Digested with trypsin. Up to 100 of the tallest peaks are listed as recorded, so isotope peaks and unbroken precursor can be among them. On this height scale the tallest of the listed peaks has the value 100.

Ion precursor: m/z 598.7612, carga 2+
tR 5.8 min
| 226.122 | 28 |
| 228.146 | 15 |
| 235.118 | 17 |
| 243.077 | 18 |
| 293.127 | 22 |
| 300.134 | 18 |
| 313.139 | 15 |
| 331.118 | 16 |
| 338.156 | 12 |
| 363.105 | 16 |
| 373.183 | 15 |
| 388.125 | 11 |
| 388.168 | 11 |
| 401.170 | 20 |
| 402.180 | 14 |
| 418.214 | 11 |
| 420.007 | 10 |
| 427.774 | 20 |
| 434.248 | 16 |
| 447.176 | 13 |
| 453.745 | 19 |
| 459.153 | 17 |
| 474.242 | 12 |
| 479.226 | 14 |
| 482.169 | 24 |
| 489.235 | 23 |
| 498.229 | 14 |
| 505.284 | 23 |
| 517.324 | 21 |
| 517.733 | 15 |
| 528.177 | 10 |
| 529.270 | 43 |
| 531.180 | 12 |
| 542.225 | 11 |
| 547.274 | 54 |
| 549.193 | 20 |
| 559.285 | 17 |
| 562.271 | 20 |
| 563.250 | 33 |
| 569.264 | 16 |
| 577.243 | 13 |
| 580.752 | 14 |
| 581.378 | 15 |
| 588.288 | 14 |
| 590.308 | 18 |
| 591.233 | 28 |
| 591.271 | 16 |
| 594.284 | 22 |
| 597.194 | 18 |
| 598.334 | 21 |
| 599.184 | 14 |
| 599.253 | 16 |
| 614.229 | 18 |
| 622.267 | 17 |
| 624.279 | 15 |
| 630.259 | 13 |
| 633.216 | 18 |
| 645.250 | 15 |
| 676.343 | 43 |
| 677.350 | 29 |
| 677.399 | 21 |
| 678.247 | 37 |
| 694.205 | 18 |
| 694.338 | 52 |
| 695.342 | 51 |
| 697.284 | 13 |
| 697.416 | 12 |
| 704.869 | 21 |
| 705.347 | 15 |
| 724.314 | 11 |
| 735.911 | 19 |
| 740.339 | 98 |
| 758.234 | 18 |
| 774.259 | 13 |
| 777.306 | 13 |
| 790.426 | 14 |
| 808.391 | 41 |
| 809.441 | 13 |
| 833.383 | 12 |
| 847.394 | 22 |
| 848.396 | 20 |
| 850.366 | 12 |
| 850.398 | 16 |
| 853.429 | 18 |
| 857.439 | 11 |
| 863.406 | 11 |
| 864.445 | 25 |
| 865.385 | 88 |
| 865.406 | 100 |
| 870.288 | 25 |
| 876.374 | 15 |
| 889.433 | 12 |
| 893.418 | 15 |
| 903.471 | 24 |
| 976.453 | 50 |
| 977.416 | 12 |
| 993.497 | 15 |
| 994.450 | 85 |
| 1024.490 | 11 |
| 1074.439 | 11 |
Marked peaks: {"401.170": "internal-DDVA", "529.270": "y5-H2O+", "547.274": "y5+", "633.216": "b6-NH3+", "676.343": "y6-H2O+", "677.350": "y6-H2O+ isotope", "694.338": "y6+", "808.391": "y7+", "847.394": "y8-H2O+", "848.396": "y8-H2O+ isotope", "865.406": "y8+", "976.453": "y9-H2O+", "977.416": "y9-NH3+", "994.450": "y9+"}
Putative peptide: DSEGNFDDVAK
Probability: 0.99
Could also be: nothing close
PTMs: none
Elemental formula: C49H73N13O22
Theoretical neutral mass: 1195.4993 Da
Error: +7.1 ppm
Share of listed intensity explained: 27%
Cleavages seen: 5 of 10
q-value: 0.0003
Protein's organism: Plasmodium berghei
Precursor neutral mass: 1195.508 Da